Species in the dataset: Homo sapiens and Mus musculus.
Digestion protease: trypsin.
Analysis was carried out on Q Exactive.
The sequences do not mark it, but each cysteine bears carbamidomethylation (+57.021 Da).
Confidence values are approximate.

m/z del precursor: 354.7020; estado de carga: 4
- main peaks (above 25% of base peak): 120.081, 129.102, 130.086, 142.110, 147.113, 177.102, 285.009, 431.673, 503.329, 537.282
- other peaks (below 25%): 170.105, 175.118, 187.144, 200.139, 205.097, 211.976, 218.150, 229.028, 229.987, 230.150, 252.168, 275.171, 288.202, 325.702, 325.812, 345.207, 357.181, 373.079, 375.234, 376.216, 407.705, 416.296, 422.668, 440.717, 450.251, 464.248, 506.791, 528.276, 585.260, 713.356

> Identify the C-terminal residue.
Lysine, written K.

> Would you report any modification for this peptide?
No modification to report.

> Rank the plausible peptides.
LTKSDRPELTGAK (0.99)

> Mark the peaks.
129.102 (y_1-18); 130.086 (y_1-17); 147.113 (y_1); 187.144 (a_2); 200.139 (y_2-18); 218.150 (y_2); 275.171 (y_3); 376.216 (y_4); 464.248 (b_8^2); 537.282 (y_10^2)

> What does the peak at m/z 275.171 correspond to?
m/z 275.171 is assigned as y_3, that is, the last 3 residues (GAK), charge 1+.

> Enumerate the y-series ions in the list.
y1, y2, y3, y4 and y10.